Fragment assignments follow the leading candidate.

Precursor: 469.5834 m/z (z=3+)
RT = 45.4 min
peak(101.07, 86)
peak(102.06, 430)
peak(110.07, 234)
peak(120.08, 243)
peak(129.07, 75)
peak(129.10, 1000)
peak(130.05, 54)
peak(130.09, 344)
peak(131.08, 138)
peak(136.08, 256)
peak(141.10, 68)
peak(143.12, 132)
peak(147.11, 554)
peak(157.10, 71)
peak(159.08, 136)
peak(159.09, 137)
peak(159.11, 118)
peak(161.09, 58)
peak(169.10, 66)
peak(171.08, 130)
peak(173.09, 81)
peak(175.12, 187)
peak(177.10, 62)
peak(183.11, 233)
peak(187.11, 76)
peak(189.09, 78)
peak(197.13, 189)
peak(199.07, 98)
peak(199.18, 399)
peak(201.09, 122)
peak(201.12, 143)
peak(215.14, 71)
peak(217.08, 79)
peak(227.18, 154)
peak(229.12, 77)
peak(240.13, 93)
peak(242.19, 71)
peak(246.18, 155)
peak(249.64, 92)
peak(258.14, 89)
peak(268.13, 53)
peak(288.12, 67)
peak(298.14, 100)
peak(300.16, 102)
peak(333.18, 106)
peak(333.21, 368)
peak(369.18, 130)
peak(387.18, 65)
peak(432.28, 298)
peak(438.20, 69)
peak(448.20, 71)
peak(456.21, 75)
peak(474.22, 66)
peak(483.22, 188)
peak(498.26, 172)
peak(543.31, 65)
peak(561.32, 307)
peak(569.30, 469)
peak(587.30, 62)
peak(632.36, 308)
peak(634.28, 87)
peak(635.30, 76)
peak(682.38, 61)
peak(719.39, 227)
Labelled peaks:
m/z 102.06: E immonium
m/z 129.10: y1-H2O
m/z 130.09: y1-NH3
m/z 147.11: y1
m/z 242.19: b2
m/z 246.18: y2
m/z 288.12: internal SAE
m/z 300.16: internal AEV
m/z 333.21: y3
m/z 387.18: internal SAEV
m/z 432.28: y4
m/z 474.22: internal KESE
m/z 543.31: y5-H2O
m/z 561.32: y5
m/z 587.30: b5
m/z 632.36: y6
m/z 719.39: y7
Possible sequences:
1) LKESETSAEVSVK [near certain]
Modified residues: none | Chemical formula: C59H103N15O24 | Precursor error: -1.2 ppm | Bond coverage: 9 of 12 | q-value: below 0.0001 | Protein match: Titin isoform X1 (ttn.2, A0AC58GHF7) | Measured neutral mass: 1405.728 Da

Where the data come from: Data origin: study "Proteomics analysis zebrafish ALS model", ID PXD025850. Origin (species): Danio rerio. Sample details: material: whole larvae; time: 6 days post fertilization. The protease used was trypsin. The instrument used was Q Exactive.